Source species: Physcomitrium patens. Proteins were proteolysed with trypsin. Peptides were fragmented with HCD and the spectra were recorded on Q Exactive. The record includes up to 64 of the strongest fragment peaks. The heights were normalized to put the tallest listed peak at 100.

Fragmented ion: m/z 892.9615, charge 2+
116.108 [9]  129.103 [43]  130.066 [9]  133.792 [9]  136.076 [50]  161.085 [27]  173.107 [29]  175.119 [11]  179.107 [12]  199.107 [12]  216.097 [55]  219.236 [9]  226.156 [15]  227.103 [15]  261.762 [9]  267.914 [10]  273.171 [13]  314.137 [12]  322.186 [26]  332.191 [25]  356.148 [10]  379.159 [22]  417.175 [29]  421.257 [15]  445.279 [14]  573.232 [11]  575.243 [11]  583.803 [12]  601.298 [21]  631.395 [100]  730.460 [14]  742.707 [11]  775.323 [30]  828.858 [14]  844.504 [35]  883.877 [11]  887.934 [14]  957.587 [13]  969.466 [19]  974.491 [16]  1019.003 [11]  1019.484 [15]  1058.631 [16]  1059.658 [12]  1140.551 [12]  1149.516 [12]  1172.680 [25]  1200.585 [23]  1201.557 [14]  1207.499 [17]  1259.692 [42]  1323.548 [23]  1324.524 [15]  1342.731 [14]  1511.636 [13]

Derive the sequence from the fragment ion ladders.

The precursor has m/z 892.9615 and charge 2+, which gives a neutral mass of 1783.908 Da.

Reading the y ions from the C-terminus, with water plus a proton (19.018) as the start:
y1 175.119: +156.101 = R
y2 322.186: +147.067 = F
y3 421.257: +99.071 = V
y5 631.395: +210.138 = a gap that could be L/I + P
y6 730.460: +99.065 = V
y7 844.504: +114.044 = N
y8 957.587: +113.083 = L/I
y9 1058.631: +101.044 = T
y? 1172.680: +114.049 = maybe N, or G + G
y? 1259.692: +87.012 = S
Last y ion to whole peptide (MH+): 525.22 = a gap of unknown composition

Here is the b series, read from the N-terminus and starting from a proton (1.007):
b2 216.097: +215.090 = a gap that could be N + T, or Q + S
b3 379.159: +163.062 = Y

From b 379.159, y 1259.692 and the neutral mass: 147.07 = M(+15.99)

Sequence with mass gaps: (215.090 Da)YM[Oxidation]S(114.049 Da)TLNV(210.138 Da)VFR. Mass does not tell L from I, so L stands for either.

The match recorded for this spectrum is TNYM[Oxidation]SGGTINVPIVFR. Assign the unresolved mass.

TN accounts for the 215.090 gap (calc. 215.091).
GG accounts for the 114.049 gap (calc. 114.043).
PI accounts for the 210.138 gap (calc. 210.137).
The peptide's calculated mass is 1783.893 Da.

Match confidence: fairly high
Fragment ions:
Y immonium 136.076
y1 175.119
b2 216.097
y2 322.186
b3 379.159
y3 421.257
y5 631.395
y6 730.460
y7 844.504
y8 957.587
y9 1058.631
y11 1172.680
y12 1259.692